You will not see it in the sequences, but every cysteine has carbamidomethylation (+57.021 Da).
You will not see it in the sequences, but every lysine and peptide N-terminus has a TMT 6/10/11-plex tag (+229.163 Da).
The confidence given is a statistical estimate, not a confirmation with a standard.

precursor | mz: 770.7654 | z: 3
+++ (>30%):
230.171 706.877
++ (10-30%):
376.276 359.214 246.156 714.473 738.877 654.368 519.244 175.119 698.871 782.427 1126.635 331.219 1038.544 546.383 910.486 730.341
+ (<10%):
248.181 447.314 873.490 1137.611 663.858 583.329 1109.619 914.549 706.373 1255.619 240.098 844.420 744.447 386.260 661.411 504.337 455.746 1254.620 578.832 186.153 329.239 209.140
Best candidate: ECPNPKPDEAPLQK
Estimated confidence: 99%
Other possibilities: n/a
Elemental formula: C93[13C]12H171N22[15N]3O30S; Monoisotopic mass: 2309.2658 Da; Mass error: +3.7 ppm; Share of listed intensity explained: 44%; Bonds covered: 8 of 13; Source protein: Semaphorin-7A (Sema7a, Q9QUR8); Protein positions: 538-551
Assignments: intact tag 230.171, a1 331.219, b1 359.214, y1 376.276, y2 504.337, b2 519.244, b8 2+ 698.871, y4 714.473, b4 730.341, y6 914.549, y8 1126.635

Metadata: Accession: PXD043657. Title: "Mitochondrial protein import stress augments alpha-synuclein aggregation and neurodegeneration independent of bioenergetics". The sample derives from Mus musculus. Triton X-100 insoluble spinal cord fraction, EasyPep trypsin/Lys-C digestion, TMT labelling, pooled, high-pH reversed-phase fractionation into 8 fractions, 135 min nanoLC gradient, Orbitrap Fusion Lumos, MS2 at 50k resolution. Sample conditions: material: spinal cord, Triton X-100 insoluble fraction; extract: 0.5% Triton X-100 insoluble fraction. Proteins were digested with trypsin. The experiment used Orbitrap Fusion Lumos as its mass spectrometer.